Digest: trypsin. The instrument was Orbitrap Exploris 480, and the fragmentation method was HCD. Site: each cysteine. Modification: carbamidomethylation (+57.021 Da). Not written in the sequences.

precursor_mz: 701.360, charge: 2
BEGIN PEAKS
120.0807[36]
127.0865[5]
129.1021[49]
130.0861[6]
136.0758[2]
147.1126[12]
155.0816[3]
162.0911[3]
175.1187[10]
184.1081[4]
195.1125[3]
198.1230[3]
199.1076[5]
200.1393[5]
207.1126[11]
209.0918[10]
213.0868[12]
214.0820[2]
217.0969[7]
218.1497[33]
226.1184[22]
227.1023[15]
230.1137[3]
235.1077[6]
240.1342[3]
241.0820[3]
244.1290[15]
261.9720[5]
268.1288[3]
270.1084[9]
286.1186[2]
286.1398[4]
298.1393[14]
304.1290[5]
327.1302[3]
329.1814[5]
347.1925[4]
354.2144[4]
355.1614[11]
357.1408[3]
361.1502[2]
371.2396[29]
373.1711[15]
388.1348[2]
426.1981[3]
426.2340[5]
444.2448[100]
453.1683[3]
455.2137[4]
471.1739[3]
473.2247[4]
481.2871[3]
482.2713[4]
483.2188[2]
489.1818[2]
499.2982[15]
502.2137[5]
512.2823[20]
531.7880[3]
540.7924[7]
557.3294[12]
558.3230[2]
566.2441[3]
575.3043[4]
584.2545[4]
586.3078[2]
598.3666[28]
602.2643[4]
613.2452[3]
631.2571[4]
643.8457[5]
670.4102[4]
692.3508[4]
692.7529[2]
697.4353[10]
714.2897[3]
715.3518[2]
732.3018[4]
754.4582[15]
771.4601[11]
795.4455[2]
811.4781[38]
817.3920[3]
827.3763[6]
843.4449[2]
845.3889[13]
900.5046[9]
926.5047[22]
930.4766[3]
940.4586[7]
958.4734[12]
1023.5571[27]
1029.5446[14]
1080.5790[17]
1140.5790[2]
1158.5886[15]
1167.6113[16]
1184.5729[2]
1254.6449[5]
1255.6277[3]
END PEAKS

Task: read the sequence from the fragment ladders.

A precursor at m/z 701.360 with charge 2+ means a neutral mass of 1400.705 Da.

With water plus a proton (19.018) as the starting point, the y ladder from the C-terminus reads:
y1 147.1126: +128.0948 = K
y2 218.1497: +71.0371 = A
y3 347.1925: +129.0428 = E
y4 444.2448: +97.0523 = P
y5 557.3294: +113.0846 = L/I
y6 670.4102: +113.0808 = L/I
y7 771.4601: +101.0499 = T
y8 900.5046: +129.0445 = E
y9 1029.5446: +129.0400 = E
y10 1158.5886: +129.0440 = E
From the end of the y ladder to the whole peptide (MH+): 243.12 = tentatively D + K, or R + S, order unknown

The b series is read from the N-terminus and starts from a proton (1.007):
b2 244.1290: +243.1217 = tentatively D + K, or R + S, order unknown
b3 373.1711: +129.0421 = E
b4 502.2137: +129.0426 = E
b5 631.2571: +129.0434 = E
b6 732.3018: +101.0447 = T
b7 845.3889: +113.0871 = L/I
b8 958.4734: +113.0845 = L/I
b10 1184.5729: +226.0995 = tentatively E + P, order unknown
Delta mass, final b ion to full peptide (MH+ minus water): 199.13 = tentatively A + K, order unknown

That gives [gap 243.1217]EEETLLPEAK; these steps do not settle the rest. Each L may be isoleucine.

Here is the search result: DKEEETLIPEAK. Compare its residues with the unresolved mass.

243.1217 = DK (calculated 243.122)
The peptide's calculated mass is 1400.703 Da.

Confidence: 0.99
Ions assigned:
m/z 444.2448: y4
m/z 129.1021: y1-H2O
m/z 218.1497: y2
m/z 226.1184: b2-H2O
m/z 227.1023: b2-NH3
m/z 244.1290: b2
m/z 373.1711: b3
m/z 1158.5886: y10
m/z 1029.5446: y9
m/z 298.1393: int PEA
m/z 845.3889: b7
m/z 147.1126: y1
m/z 958.4734: b8
m/z 557.3294: y5
m/z 771.4601: y7
m/z 355.1614: b3-H2O
m/z 900.5046: y8
m/z 940.4586: b8-H2O
m/z 827.3763: b7-H2O
m/z 130.0861: y1-NH3
m/z 502.2137: b4
m/z 426.2340: y4-H2O
m/z 643.8457: y11++
m/z 200.1393: y2-H2O
m/z 329.1814: y3-H2O
m/z 670.4102: y6
m/z 473.2247: int EETL
m/z 631.2571: b5
m/z 732.3018: b6
m/z 692.3508: parent-H2O++
m/z 347.1925: y3
m/z 817.3920: a7
m/z 714.2897: b6-H2O
m/z 930.4766: a8
m/z 613.2452: b5-H2O
m/z 1140.5790: y10-H2O
m/z 388.1348: int EEE
m/z 1184.5729: b10
m/z 489.1818: int EEET